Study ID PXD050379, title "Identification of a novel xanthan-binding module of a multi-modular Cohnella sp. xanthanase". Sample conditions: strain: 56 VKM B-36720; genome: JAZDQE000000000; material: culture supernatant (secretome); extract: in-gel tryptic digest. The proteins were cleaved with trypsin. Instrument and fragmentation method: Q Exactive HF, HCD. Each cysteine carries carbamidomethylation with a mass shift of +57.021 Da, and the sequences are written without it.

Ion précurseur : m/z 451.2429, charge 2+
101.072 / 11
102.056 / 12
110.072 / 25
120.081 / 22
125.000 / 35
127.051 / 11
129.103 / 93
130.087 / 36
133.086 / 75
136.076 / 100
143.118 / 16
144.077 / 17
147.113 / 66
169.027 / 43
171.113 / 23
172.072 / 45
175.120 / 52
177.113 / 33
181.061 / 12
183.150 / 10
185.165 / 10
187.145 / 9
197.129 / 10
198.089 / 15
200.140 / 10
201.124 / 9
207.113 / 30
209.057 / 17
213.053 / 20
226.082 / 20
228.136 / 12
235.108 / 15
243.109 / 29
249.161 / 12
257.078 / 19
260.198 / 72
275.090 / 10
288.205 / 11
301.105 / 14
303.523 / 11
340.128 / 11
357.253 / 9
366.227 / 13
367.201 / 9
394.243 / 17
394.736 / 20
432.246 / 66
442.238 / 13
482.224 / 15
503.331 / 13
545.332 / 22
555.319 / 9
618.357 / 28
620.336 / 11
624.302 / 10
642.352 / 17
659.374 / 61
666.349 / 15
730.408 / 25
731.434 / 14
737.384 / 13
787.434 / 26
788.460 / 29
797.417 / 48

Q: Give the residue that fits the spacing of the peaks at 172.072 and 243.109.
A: For a gap of 71.037, the match is alanine (A), with residue mass 71.037.

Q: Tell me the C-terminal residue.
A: K, lysine.

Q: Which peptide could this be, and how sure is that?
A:
1. NGANIGDLK | 0.99

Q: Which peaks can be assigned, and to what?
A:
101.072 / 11 none
102.056 / 12 none
110.072 / 25 none
120.081 / 22 none
125.000 / 35 none
127.051 / 11 none
129.103 / 93 y1-H2O
130.087 / 36 y1-NH3
133.086 / 75 none
136.076 / 100 none
143.118 / 16 none
144.077 / 17 a2
147.113 / 66 y1
169.027 / 43 none
171.113 / 23 none
172.072 / 45 b2
175.120 / 52 none
177.113 / 33 none
181.061 / 12 none
183.150 / 10 none
185.165 / 10 none
187.145 / 9 none
197.129 / 10 none
198.089 / 15 none
200.140 / 10 none
201.124 / 9 none
207.113 / 30 none
209.057 / 17 none
213.053 / 20 none
226.082 / 20 b3-NH3
228.136 / 12 none
235.108 / 15 none
243.109 / 29 b3
249.161 / 12 none
257.078 / 19 none
260.198 / 72 y2
275.090 / 10 none
288.205 / 11 none
301.105 / 14 none
303.523 / 11 none
340.128 / 11 b4-NH3
357.253 / 9 none
366.227 / 13 none
367.201 / 9 none
394.243 / 17 none
394.736 / 20 none
432.246 / 66 y4
442.238 / 13 parent-H2O++
482.224 / 15 none
503.331 / 13 none
545.332 / 22 y5
555.319 / 9 none
618.357 / 28 none
620.336 / 11 none
624.302 / 10 none
642.352 / 17 y6-NH3
659.374 / 61 y6
666.349 / 15 none
730.408 / 25 y7
731.434 / 14 none
737.384 / 13 none
787.434 / 26 y8
788.460 / 29 none
797.417 / 48 none